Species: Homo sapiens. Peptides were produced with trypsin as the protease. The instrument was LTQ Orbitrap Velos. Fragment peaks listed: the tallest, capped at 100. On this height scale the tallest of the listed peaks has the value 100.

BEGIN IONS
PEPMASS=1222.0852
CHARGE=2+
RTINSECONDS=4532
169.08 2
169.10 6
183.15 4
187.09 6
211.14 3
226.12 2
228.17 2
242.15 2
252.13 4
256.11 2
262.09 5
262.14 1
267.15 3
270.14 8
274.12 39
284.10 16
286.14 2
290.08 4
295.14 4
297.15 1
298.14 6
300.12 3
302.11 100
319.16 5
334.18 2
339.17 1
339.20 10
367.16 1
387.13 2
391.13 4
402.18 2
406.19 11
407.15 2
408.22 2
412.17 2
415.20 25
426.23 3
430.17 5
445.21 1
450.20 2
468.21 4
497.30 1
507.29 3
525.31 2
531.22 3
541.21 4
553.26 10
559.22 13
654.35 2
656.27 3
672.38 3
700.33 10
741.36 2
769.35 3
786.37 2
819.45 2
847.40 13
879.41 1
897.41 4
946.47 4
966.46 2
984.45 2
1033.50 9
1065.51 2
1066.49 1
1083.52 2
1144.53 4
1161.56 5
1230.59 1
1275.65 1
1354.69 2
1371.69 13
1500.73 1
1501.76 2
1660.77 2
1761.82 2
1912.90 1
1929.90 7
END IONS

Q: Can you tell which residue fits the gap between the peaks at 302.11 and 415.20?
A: The interval measures 113.09 and matches leucine or isoleucine (L/I), residue mass 113.08.

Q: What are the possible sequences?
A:
1. DWLVPATC(cam)EPIQSVFFFSGDK, 0.99

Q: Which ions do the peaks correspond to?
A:
b2	302.11
a2	274.12
b3	415.20
b2-H2O	284.10
internal PATC(cam)E	559.22
y7	847.40
y12	1371.69
y4	406.19
internal PIQ	339.20
y5	553.26
y6	700.33
y9	1033.50
internal PAT	270.14
y17	1929.90
internal PA	169.10
y3	319.16
internal PATC(cam)	430.17
internal TC(cam)	262.09
y10	1161.56
internal PAT-H2O	252.13
y8	946.47
y10-NH3	1144.53
internal C(cam)E	290.08
internal PI-CO	183.15
internal FF	295.14
internal TC(cam)E	391.13
internal PATC(cam)EP	656.27
internal PIQS	426.23
internal FF-CO	267.15
internal PIQSVF	672.38
internal PI	211.14
y15	1761.82
internal C(cam)EP	387.13
y14	1660.77
internal IQ	242.15
internal SVF	334.18
internal FSGD	407.15
y13	1500.73
y2	262.14

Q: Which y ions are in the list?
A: y2, y3, y4, y5, y6, y7, y8, y9, y10, y12, y13, y14, y15 and y17.

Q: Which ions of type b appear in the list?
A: b2 and b3.

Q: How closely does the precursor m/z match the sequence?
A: -0.3 ppm, based on a calculated m/z of 1222.0856.